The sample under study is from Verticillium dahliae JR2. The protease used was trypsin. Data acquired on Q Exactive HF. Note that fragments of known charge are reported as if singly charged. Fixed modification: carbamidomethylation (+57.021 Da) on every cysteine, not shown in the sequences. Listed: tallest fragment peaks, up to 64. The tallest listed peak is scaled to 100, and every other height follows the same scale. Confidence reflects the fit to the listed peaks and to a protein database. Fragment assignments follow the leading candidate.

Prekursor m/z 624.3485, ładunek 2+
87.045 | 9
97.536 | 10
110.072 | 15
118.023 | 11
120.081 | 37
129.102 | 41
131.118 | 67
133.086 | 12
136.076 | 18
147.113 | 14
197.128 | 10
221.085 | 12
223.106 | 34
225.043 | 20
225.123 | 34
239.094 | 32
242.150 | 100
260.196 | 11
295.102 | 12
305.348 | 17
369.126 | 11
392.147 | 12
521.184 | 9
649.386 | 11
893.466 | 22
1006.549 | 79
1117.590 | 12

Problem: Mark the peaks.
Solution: 147.113 [y1]; 260.196 [y2]; 649.386 [y5]; 893.466 [y7]; 1006.549 [y8]; 242.150 [b2]; 129.102 [y1-H2O]; 1117.590 [y9-NH3]; 225.123 [b2-NH3]; 392.147 [EDF internal]; 120.081 [F immonium]

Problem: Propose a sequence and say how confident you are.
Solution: LQIEDFELLK - firm, 99%

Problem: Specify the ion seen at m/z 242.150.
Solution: Identity of m/z 242.150: b2 - the first 2 residues (LQ), charge 1+.